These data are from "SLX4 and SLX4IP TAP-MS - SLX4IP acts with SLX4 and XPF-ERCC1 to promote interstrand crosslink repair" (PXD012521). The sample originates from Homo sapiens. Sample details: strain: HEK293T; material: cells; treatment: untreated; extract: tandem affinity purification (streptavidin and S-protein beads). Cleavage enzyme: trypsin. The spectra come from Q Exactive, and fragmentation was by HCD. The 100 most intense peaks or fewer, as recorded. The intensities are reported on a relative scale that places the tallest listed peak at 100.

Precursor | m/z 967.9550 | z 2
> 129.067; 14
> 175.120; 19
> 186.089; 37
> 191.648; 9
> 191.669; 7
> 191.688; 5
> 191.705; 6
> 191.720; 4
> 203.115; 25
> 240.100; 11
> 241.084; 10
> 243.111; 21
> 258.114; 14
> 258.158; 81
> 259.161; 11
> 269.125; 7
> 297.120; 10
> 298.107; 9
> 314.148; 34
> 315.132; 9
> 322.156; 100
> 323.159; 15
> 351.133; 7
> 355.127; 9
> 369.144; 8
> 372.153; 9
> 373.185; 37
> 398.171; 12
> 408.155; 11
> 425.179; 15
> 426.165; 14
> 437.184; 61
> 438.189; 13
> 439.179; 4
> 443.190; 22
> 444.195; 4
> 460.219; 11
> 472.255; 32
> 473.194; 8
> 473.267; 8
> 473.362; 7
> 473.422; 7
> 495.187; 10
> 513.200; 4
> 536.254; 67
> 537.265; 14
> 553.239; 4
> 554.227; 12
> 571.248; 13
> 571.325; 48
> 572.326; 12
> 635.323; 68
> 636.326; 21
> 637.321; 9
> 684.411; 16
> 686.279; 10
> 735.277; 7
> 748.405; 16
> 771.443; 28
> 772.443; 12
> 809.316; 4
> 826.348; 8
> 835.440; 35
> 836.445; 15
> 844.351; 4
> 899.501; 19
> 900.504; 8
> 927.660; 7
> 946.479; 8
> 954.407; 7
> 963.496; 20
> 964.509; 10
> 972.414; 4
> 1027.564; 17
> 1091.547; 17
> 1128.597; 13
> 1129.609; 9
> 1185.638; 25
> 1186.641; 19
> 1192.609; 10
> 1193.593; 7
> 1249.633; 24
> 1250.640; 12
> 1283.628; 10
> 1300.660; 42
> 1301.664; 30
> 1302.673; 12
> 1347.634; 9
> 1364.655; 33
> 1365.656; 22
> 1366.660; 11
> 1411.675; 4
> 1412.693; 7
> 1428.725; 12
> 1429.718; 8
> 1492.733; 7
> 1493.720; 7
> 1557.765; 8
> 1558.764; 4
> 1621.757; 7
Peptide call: AGGQEQN(deam)GTQQSIVVDM(ox)R
Estimated probability: 99%
Modifications: deamidation on N7 and oxidation on M17 | Molecular formula: C76H127N25O32S | Explained intensity: 79% | Source protein: DNA repair endonuclease XPF (ERCC4, Q92889) | Order not shown by the fragments: A1-G2
Peaks accounted for:
mz,ion
129.067,b_2
175.120,y_1
186.089,b_3
243.111,int. GGQ
258.158,y_2-CH4SO
259.161,y_2-CH4SO M+1
297.120,b_4-NH3
314.148,b_4
315.132,int. GQE
322.156,y_2
323.159,y_2 M+1
372.153,int. GGQE
373.185,y_3-CH4SO
425.179,b_5-H2O
426.165,b_5-NH3
437.184,y_3
438.189,y_3 M+1
443.190,b_5
444.195,b_5 M+1
472.255,y_4-CH4SO
536.254,y_4
553.239,b_6-H2O
554.227,b_6-NH3
571.248,b_6
571.325,y_5-CH4SO
572.326,y_5-CH4SO M+1
635.323,y_5
636.326,y_5 M+1
684.411,y_6-CH4SO
686.279,b_7
748.405,y_6
771.443,y_7-CH4SO
772.443,y_7-CH4SO M+1
835.440,y_7
836.445,y_7 M+1
844.351,b_9
899.501,y_8-CH4SO
900.504,y_8-CH4SO M+1
946.479,y_8-NH3
954.407,b_10-H2O
963.496,y_8
972.414,b_10
1027.564,y_9-CH4SO
1185.638,y_11-CH4SO
1186.641,y_11-CH4SO M+1
1192.609,y_10
1249.633,y_11
1250.640,y_11 M+1
1300.660,y_12-CH4SO
1301.664,y_12-CH4SO M+1
1302.673,y_12-CH4SO M+2
1347.634,y_12-NH3
1364.655,y_12
1365.656,y_12 M+1
1366.660,y_12 M+2
1428.725,y_13-CH4SO
1429.718,y_13-CH4SO M+1
1557.765,y_14-CH4SO
1558.764,y_14-CH4SO M+1
1621.757,y_14